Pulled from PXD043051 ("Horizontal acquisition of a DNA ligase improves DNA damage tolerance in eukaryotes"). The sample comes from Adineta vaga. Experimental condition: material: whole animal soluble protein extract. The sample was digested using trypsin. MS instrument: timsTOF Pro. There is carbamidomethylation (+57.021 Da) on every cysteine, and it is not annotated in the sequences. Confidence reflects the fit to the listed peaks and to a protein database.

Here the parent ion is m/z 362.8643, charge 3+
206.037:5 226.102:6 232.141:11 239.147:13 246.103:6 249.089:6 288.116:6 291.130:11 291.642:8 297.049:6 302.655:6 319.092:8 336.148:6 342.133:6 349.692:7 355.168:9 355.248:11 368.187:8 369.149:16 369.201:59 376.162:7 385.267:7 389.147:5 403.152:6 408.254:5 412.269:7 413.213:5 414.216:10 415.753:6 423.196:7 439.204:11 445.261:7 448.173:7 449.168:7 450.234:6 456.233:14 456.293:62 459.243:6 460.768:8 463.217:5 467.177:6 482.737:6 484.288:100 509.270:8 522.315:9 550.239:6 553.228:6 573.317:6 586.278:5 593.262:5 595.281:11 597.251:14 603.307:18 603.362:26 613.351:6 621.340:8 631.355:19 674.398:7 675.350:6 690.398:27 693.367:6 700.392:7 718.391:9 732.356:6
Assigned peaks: 232.14 = y2 | 239.15 = b2-NH3 | 355.25 = b3 | 369.20 = y3 | 439.20 = y4-NH3 | 456.23 = y4 | 456.29 = a4 | 463.22 = int(VEFS) | 484.29 = b4 | 586.28 = y5-NH3 | 603.31 = y5 | 603.36 = a5 | 613.35 = b5-H2O | 631.36 = b5 | 690.40 = a6 | 718.39 = b6 | 732.36 = y6
ID: VRVEFSHGR (almost certain)
Calculated mass: 1085.5730 Da
Share of listed intensity explained: 54%
Bonds covered: 5 of 8
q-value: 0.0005